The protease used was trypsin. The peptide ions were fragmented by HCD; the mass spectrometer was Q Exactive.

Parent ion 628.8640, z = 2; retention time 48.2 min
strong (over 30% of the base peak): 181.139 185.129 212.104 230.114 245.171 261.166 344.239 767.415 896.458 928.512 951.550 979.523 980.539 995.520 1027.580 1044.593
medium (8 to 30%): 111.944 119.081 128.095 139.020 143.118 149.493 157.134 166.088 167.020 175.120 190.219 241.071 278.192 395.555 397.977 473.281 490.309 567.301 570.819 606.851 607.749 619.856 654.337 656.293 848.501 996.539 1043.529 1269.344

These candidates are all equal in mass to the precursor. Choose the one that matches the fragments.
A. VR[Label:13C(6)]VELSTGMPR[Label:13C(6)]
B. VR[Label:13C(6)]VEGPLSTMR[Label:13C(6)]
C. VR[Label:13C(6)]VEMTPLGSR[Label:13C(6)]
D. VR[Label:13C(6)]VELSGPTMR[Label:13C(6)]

A, i.e. VR[Label:13C(6)]VELSTGMPR[Label:13C(6)].

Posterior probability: 0.99
Fragment assignments: 181.139 -> y1, 245.171 -> b2-NH3, 261.166 -> y2-NH3, 278.192 -> y2, 344.239 -> b3-NH3, 473.281 -> b4-NH3, 490.309 -> b4, 567.301 -> y5, 570.819 -> y10-NH3^2, 619.856 -> precursor-H2O^2, 654.337 -> y6, 767.415 -> y7, 848.501 -> b8, 896.458 -> y8, 979.523 -> b9, 995.520 -> y9